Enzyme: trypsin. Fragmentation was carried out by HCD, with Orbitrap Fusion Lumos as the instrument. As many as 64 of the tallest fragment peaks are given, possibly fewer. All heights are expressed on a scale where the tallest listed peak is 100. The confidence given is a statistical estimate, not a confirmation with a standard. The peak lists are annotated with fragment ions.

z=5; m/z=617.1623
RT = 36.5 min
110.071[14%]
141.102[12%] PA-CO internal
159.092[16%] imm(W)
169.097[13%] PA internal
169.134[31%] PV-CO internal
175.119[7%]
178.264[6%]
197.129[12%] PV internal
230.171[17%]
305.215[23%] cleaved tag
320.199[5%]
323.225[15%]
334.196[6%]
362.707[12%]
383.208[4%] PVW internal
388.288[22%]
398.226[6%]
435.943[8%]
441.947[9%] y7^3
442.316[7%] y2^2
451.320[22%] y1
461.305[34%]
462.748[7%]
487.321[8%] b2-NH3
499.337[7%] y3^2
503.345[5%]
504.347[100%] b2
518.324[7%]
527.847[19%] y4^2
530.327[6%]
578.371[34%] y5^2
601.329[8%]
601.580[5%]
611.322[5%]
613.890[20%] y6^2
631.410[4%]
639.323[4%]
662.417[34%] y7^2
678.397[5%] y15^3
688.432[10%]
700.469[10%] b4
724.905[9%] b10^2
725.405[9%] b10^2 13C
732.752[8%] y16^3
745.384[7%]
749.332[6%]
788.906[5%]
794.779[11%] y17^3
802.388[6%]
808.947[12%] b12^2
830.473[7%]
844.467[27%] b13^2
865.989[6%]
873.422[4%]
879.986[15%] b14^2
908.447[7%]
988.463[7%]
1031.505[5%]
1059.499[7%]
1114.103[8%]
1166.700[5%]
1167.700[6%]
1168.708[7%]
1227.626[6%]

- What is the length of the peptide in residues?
  21 residues in total.

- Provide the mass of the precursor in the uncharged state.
  Neutral mass: 3080.775 Da; formula: (m/z − 1.00728) × 5.

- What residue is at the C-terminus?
  Lysine (K)

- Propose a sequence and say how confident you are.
  1. AK[+304.2071]PVWYAGRDPAAAPATGNK[+304.2071]K[+304.2071] (near certain, 99%)

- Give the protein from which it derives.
  2-oxoglutarate dehydrogenase complex component E1 (Ogdh, Q60597), residues 980 to 1000.

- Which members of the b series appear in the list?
  b2, b4, b10, b12, b13 and b14.

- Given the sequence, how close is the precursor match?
  The calculated m/z comes out at 617.1614, for an error of +1.5 ppm.